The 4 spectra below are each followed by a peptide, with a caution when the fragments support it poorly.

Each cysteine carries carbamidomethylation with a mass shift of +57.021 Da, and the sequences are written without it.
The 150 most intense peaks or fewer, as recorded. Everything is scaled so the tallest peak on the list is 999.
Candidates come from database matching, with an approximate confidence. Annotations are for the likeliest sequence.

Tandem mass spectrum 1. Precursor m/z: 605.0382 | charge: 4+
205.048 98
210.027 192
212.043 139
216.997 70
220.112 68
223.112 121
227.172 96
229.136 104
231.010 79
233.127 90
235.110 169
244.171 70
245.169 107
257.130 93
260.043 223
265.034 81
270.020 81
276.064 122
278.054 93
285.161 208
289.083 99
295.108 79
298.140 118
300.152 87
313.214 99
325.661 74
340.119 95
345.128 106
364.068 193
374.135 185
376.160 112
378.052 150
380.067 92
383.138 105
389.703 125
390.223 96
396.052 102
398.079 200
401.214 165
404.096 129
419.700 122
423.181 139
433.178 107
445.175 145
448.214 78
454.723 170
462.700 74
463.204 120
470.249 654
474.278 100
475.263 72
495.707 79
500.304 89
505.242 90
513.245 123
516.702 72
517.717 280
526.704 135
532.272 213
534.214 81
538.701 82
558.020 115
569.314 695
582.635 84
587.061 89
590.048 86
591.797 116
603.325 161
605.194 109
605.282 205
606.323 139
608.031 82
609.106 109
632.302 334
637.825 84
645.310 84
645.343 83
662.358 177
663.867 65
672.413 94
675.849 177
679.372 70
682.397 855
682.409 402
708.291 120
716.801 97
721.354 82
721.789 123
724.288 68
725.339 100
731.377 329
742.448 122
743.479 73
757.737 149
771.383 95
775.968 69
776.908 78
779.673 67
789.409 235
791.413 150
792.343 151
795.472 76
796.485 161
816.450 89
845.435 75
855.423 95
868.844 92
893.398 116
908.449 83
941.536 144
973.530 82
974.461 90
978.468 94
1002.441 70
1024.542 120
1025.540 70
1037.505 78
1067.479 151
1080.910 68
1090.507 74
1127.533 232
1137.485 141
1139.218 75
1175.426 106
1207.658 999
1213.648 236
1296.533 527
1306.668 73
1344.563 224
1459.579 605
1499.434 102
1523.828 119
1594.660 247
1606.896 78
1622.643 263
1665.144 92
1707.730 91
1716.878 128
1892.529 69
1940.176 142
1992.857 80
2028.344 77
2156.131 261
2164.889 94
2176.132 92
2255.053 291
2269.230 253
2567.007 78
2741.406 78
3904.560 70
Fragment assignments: 470.249 = y4, 569.314 = y5, 285.161 = y5++, 682.397 = y6, 795.472 = y7, 1127.533 = y19++, 1344.563 = b11, 1459.579 = b12, 1622.643 = b13, 974.461 = b16++, 941.536 = y8-NH3, 526.704 = b9-NH3++, 721.789 = b12-NH3++, 233.127 = a2, 1594.660 = a13
Matches:
#1 YPDAQHDQNQFDYLLVAHSR	90%

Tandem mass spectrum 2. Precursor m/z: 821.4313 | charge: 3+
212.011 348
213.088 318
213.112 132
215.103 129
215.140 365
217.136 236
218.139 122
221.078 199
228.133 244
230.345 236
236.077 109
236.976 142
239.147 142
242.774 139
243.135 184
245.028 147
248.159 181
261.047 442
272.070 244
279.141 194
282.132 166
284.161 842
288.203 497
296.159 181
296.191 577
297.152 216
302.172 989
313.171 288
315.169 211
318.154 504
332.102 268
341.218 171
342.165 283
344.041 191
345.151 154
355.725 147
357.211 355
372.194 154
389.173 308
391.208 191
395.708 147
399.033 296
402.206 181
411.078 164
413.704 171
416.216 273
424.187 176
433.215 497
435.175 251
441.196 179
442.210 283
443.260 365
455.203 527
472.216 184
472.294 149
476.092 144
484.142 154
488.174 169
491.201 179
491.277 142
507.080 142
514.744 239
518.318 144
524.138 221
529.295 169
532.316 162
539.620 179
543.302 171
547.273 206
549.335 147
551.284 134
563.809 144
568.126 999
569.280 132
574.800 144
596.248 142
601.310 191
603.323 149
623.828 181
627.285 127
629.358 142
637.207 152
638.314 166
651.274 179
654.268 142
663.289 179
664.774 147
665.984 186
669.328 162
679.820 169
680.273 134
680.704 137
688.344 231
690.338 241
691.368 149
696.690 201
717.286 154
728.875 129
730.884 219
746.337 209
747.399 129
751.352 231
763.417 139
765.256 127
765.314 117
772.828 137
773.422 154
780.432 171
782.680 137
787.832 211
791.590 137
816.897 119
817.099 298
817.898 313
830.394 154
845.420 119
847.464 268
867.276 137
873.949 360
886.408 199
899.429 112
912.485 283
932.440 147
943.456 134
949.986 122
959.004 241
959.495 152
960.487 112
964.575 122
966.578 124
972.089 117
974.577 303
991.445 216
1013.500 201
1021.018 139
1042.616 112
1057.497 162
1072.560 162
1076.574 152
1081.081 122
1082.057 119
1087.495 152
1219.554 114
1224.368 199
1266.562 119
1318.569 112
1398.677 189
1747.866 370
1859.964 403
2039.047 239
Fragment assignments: 288.203 = y2, 974.577 = y8, 873.949 = y15++, 1859.964 = y16, 959.004 = y17++, 1081.081 = y19++, 302.172 = b3, 433.215 = b4, 603.323 = b6, 773.422 = b8, 949.986 = y17-H2O++, 1072.560 = y19-NH3++, 284.161 = b3-H2O
Matches:
#1 TSIMLGLGETDEQITQTLKDLR	90%

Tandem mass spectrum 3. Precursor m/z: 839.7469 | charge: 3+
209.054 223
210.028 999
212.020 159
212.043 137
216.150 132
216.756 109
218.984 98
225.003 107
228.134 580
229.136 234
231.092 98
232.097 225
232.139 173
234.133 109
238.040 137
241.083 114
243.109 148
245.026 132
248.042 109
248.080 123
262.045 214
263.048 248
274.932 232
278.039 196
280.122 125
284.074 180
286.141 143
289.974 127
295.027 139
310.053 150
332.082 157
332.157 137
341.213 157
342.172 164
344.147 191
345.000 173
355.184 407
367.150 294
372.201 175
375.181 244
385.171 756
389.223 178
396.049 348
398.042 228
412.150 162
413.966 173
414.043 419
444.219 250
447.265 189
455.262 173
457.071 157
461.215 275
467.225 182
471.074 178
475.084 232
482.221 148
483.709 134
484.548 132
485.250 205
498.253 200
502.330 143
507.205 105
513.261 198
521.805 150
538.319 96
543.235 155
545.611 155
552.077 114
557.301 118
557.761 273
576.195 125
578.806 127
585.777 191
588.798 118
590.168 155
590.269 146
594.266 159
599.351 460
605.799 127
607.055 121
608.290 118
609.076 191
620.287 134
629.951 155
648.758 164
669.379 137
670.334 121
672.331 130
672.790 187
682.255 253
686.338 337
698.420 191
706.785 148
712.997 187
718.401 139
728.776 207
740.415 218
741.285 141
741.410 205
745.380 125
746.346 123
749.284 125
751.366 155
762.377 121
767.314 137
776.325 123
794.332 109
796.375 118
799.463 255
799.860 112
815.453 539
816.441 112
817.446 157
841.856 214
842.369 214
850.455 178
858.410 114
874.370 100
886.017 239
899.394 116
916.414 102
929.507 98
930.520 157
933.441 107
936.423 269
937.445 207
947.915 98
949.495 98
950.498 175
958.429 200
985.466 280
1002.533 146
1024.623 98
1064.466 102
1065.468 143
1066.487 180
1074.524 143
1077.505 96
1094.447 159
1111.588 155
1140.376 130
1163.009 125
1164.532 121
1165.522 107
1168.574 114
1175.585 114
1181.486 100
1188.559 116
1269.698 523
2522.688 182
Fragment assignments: 599.351 = y5, 698.420 = y6, 344.147 = b3, 557.761 = b11++, 608.290 = b12++
Matches:
#1 DLDDRGNSAGLTSGTVEMVPINQK	60%

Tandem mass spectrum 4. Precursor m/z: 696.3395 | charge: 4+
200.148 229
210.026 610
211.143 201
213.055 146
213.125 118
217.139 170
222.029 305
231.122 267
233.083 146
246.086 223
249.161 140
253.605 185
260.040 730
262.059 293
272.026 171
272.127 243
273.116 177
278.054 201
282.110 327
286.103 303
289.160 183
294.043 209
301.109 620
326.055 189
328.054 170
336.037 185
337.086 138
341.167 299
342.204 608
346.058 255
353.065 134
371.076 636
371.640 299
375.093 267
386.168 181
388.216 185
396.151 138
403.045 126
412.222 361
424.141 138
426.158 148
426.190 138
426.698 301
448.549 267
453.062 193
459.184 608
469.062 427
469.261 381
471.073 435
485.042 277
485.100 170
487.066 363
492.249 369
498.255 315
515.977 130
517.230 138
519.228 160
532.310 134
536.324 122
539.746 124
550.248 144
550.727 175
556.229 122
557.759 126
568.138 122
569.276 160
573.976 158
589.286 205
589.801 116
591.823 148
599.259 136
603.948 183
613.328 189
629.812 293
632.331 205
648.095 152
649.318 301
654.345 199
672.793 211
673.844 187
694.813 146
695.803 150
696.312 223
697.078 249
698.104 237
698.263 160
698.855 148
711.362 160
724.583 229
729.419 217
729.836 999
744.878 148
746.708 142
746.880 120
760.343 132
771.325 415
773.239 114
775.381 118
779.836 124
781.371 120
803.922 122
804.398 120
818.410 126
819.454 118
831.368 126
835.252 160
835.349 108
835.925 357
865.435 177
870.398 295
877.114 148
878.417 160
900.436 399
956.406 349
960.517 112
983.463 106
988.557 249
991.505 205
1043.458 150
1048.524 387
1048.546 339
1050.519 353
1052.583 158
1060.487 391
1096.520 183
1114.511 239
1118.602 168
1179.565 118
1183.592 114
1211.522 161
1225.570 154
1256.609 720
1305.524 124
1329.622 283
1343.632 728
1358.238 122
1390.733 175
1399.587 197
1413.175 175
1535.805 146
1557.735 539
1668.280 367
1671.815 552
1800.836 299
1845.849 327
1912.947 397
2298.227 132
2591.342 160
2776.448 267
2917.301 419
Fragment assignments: 289.160 = y2, 1060.487 = y9, 1256.609 = y11, 1343.632 = y12, 448.549 = y12+++, 729.836 = y13++, 1557.735 = y14, 835.925 = y15++, 900.436 = y16++, 1912.947 = y17, 775.381 = y21+++, 459.184 = b5, 556.229 = b6, 771.325 = b8, 870.398 = b9, 1043.458 = y9-NH3, 273.116 = a3, 342.204 = int(VLE), 412.222 = int(PQSV), 654.345 = int(PQSVLE)
Matches:
#1 ANDSAPQSVLELVDSPVMSESHTVNR	90%

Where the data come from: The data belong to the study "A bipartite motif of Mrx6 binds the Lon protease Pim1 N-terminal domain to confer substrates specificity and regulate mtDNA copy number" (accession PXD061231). The sample under study is from Saccharomyces cerevisiae. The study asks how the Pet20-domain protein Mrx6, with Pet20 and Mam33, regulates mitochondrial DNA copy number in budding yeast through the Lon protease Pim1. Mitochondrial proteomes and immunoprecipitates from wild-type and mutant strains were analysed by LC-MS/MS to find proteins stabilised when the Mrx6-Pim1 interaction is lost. Peptides were generated by digestion with trypsin. The mass spectrometer was impact II. Fragments with a clear isotope pattern were recalculated as singly charged ions.